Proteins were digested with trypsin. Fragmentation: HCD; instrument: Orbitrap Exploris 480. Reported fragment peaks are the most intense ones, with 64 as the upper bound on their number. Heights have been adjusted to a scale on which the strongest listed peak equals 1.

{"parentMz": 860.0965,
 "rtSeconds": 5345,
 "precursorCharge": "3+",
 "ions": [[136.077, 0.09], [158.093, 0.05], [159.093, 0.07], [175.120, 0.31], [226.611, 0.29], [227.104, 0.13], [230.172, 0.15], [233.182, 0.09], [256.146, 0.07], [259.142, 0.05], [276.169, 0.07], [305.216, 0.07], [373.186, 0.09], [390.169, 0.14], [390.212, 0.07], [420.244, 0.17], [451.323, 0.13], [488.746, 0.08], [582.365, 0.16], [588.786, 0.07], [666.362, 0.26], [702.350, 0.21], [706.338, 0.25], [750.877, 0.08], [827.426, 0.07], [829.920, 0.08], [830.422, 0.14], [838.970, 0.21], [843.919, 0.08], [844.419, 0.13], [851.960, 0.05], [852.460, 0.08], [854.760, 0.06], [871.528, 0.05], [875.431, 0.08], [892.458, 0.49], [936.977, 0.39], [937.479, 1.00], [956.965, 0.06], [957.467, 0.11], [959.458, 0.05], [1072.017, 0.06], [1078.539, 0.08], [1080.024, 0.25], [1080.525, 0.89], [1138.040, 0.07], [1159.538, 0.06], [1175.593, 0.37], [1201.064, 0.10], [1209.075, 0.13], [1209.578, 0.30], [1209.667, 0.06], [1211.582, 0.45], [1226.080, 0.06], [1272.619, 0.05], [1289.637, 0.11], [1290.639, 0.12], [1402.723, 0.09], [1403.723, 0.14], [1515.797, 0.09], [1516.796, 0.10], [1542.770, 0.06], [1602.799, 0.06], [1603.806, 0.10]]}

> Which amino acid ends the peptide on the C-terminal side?
R (arginine).

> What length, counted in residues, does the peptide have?
Number of residues: 21.

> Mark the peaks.
immonium Y (136.08); y1-NH3 (158.09); immonium W (159.09); y1 (175.12); internal-PE (227.10); y2-NH3 (259.14); y2 (276.17); whole tag (305.22); y3-NH3 (373.19); internal-PEY (390.17); y3 (390.21); b1 (420.24); b8^2+ (488.75); b10^2+ (588.79); y5 (666.36); b12^2+ (702.35); b5 (706.34); b13^2+ (750.88); b14^2+ (843.92); b14^2+ iso1 (844.42); y7-NH3 (875.43); y7 (892.46); y16^2+ (936.98); b16^2+ (956.97); b16^2+ iso1 (957.47); b8-NH3 (959.46); y8 (1078.54); y20^2+ (1080.02); b10-NH3 (1159.54); y9 (1175.59); b11-NH3 (1272.62); parent^2+ (1289.64); y11 (1402.72); y11 iso1 (1403.72); y13 (1602.80); y13 iso1 (1603.81)

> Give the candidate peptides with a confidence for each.
(+304.21)-DGGGDGGRAELNPWPEYINTR
Estimated probability: 99%

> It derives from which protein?
Threonine--tRNA ligase 1, cytoplasmic (Tars1, Q9D0R2), residues 36 to 56.

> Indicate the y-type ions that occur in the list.
y1, y2, y3, y5, y7, y8, y9, y11, y13, y16 and y20.

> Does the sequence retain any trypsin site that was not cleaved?
Yes, 1; the enzyme did not cut after R8.

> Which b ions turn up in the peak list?
b1, b5, b8, b10, b12, b13, b14 and b16.